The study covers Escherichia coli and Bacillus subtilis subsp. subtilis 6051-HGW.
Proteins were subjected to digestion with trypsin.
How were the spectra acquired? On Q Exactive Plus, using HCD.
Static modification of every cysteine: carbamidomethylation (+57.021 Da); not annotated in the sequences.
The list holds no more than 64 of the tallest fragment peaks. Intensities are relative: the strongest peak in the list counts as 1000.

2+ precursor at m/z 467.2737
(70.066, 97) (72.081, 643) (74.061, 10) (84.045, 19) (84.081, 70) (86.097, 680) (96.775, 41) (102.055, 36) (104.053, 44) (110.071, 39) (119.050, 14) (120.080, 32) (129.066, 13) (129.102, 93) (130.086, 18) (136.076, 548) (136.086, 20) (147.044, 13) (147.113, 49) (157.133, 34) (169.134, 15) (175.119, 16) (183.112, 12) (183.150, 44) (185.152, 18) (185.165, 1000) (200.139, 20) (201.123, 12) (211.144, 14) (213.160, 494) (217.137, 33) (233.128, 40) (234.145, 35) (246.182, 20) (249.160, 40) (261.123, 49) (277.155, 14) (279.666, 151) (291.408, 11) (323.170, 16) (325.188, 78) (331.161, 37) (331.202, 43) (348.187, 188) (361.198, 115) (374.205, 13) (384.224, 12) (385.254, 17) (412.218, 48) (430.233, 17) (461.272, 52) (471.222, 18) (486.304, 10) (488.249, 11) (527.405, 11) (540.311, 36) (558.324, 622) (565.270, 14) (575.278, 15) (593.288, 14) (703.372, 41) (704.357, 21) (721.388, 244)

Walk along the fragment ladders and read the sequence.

For precursor m/z 467.2737 and charge 2+: neutral mass 932.533 Da.

For the y series, read from the C-terminus and start from water plus a proton (19.018):
y1 147.113: +128.095 = K
y2 234.145: +87.032 = S
y3 348.187: +114.042 = N
y4 461.272: +113.085 = L/I
y5 558.324: +97.052 = P
y6 721.388: +163.064 = Y
End of the y ladder to MH+: 212.15 = a gap that may be L/I + V (this step gives no order)

These singly charged ions give only part of the sequence: [gap 212.15]YPLNSK. L = Leu or Ile.

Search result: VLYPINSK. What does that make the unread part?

VL weighs 212.152, for the gap of 212.15.
Calculated mass 932.533 Da; observed 932.533 Da.

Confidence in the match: 0.99
Assignments: 185.17 a2; 86.10 imm L/I; 72.08 imm V; 558.32 y5; 136.08 imm Y; 213.16 b2; 721.39 y6; 348.19 y3; 279.67 y5 2+; 361.20 y6 2+; 70.07 imm P; 129.10 y1-H2O; 325.19 internal PIN; 84.08 imm K-NH3; 461.27 y4; 147.11 y1; 261.12 internal YP; 412.22 internal PINS; 183.15 internal PI-CO; 703.37 y6-H2O; 233.13 internal YP-CO; 249.16 internal LY-CO; 331.16 y3-NH3; 540.31 y5-H2O; 234.15 y2; 704.36 y6-NH3; 130.09 y1-NH3; 211.14 internal PI; 277.16 internal LY; 374.21 internal LYP; 488.25 internal YPIN